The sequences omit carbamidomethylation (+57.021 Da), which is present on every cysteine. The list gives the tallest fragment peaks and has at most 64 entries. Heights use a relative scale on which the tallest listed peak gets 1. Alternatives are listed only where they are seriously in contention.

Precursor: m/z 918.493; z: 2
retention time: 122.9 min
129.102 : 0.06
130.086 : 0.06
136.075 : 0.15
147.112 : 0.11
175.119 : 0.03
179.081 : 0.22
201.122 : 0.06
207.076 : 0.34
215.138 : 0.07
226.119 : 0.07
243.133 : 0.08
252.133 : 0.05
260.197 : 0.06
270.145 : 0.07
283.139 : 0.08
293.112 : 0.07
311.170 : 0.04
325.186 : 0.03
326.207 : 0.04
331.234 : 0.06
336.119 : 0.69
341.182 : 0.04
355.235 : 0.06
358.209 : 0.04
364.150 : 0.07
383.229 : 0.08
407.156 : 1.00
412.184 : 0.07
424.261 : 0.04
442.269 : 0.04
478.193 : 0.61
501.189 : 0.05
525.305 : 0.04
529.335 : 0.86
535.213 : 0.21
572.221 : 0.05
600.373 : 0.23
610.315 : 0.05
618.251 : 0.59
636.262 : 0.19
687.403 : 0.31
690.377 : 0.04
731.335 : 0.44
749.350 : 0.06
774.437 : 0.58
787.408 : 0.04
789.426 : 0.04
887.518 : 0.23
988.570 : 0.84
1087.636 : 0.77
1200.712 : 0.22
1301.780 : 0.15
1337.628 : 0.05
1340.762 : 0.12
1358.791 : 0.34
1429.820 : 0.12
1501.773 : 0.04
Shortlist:
1. (carb)-YEAAGTLVTLSSAPTAIK - good
Modifications: carbamylation on the N-terminus
Elemental formula: C81H134N20O28
Backbone bonds with an ion: 16 of 17
Protein match: Coatomer subunit beta (Copb1, P23514)
Position in protein: 262-279
Order not fixed by the main ion series: P14-T15
Assignments: 129.102 = y1-H2O | 130.086 = y1-NH3 | 136.075 = Imm-Y | 147.112 = y1 | 179.081 = a1 | 201.122 = int. VT | 207.076 = b1 | 215.138 = int. TL | 252.133 = int. APT-H2O | 260.197 = y2 | 270.145 = int. APT | 331.234 = y3 | 336.119 = b2 | 341.182 = int. APTA | 383.229 = int. PTAI | 407.156 = b3 | 478.193 = b4 | 529.335 = y5 | 535.213 = b5 | 600.373 = y6 | 618.251 = b6-H2O | 636.262 = b6 | 687.403 = y7 | 731.335 = b7-H2O | 749.350 = b7 | 774.437 = y8 | 887.518 = y9 | 988.570 = y10 | 1087.636 = y11 | 1200.712 = y12 | 1301.780 = y13 | 1358.791 = y14 | 1429.820 = y15

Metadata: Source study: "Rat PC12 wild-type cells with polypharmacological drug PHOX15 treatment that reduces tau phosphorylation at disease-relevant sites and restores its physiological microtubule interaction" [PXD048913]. Derived from Rattus norvegicus. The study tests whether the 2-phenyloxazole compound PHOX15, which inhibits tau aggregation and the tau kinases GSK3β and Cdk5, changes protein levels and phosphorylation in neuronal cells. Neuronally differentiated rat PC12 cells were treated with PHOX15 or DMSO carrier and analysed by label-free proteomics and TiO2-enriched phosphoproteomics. Digest: trypsin. For these measurements the instrument was Q Exactive.